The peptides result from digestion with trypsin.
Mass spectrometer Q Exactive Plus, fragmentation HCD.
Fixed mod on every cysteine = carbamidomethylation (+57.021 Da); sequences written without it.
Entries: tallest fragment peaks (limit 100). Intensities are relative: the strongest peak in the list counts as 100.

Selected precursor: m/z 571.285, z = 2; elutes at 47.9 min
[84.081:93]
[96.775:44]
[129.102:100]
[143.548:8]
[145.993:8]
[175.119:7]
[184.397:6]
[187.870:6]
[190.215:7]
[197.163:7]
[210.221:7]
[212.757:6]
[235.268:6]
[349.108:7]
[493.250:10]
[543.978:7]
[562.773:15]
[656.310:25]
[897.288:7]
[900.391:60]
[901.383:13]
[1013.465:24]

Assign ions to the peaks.
175.12 [y1]; 493.25 [y4]; 656.31 [y5]; 900.39 [y7]; 1013.47 [y8]; 562.77 [precursor-NH3++]; 84.08 [immonium K-NH3]

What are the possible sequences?
KIDEYGFNR 99%

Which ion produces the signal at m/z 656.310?
m/z 656.310 is identified as y5, representing the last 5 residues (YGFNR), charge 1+.